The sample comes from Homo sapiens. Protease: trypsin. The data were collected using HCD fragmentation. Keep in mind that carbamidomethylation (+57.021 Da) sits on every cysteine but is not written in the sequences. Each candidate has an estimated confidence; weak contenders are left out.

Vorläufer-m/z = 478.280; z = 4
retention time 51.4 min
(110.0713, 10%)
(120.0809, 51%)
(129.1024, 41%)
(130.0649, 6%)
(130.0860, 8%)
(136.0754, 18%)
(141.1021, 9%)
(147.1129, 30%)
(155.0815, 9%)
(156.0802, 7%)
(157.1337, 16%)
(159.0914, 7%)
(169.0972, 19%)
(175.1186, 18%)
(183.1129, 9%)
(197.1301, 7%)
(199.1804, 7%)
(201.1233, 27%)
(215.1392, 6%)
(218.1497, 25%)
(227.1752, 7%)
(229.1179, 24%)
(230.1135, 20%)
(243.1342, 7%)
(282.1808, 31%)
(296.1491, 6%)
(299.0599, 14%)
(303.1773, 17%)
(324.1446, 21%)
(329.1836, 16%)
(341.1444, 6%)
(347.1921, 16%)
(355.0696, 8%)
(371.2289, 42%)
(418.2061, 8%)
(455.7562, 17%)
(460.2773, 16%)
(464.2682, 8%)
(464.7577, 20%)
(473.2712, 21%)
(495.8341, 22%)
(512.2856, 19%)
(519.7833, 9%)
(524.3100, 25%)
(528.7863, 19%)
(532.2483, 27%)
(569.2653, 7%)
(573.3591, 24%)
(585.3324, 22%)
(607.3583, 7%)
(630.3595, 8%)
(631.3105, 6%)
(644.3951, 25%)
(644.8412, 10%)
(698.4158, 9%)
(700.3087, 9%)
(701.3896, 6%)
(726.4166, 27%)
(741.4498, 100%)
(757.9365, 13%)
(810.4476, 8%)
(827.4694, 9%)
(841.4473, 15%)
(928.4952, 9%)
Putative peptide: KKVNDIETQLPALLEAK - 99%
Modifications: none; Chemical formula: C85H148N22O27; Calculated mass: 1909.0884 Da; Share of listed intensity explained: 59%; Bond coverage: 13 of 16; From protein: Disrupted in schizophrenia 1 protein (DISC1, Q9NRI5); Location: 576-592; Organism: Homo sapiens; Measured neutral mass: 1909.091 Da; Order taken from the database: V3-D5
Explained peaks: 129.10 = b2^2+, 130.09 = y1-NH3, 141.10 = internal PA-CO, 147.11 = y1, 169.10 = internal PA, 199.18 = internal LL-CO, 201.12 = y2-NH3, 215.14 = internal IE-CO, 218.15 = y2, 227.18 = internal LL, 229.12 = internal DI, 230.11 = internal TQ, 243.13 = internal IE, 282.18 = internal LPA, 329.18 = y3-H2O, 347.19 = y3, 371.23 = y7^2+, 455.76 = b8-H2O^2+, 460.28 = y4, 464.76 = b8^2+, 519.78 = b9-H2O^2+, 524.31 = internal PALLE, 528.79 = b9^2+, 573.36 = y5, 585.33 = b5, 644.40 = y6, 698.42 = b6, 741.45 = y7, 827.47 = b7, 928.50 = b8